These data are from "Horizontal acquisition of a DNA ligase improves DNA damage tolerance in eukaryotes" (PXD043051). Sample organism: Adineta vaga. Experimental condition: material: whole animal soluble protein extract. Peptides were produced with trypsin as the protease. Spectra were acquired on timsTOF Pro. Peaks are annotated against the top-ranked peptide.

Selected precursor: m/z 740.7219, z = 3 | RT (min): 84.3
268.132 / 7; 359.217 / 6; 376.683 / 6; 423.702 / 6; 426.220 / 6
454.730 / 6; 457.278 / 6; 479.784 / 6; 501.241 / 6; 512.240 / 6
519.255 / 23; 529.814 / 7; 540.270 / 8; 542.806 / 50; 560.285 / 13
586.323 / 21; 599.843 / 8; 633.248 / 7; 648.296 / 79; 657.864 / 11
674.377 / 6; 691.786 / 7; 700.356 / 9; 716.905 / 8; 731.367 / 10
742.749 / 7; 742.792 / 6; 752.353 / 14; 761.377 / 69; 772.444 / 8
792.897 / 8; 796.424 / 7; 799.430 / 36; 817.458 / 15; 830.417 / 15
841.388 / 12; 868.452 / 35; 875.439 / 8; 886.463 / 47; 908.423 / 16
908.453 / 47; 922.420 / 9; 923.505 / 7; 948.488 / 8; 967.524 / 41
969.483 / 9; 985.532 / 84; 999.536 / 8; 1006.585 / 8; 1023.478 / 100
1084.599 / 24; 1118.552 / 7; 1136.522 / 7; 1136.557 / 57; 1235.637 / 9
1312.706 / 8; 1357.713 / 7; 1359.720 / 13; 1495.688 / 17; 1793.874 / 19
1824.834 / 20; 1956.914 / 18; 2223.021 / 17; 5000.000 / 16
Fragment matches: 519.255 [y4], 648.296 [y5 +E], 761.377 [y6 +L], 908.453 [y7 +F], 454.730 [y7++], 1023.478 [y8 +D], 512.240 [y8++], 1136.557 [y9 +L], 1235.637 [y10 +V], 457.278 [b4], 586.323 [b5 +E], 700.356 [b6 +N], 799.430 [b7 +V], 886.463 [b8 +S], 985.532 [b9 +V], 1084.599 [b10 +V], 542.806 [b10++], 1312.706 [b12 +LD], 501.241 [y4-H2O], 1118.552 [y9-H2O], 868.452 [b8-H2O], 967.524 [b9-H2O]
Best hit: SQKLENVSVVLDFLENTER
Probability: 99%
Mods: none
Molecular formula: C96H158N26O34
Theoretical neutral mass: 2219.1434 Da
Mass error: +0.2 ppm
Cleavages seen: 12 of 18
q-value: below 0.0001
Order taken from the database: S1-L4, N16-R19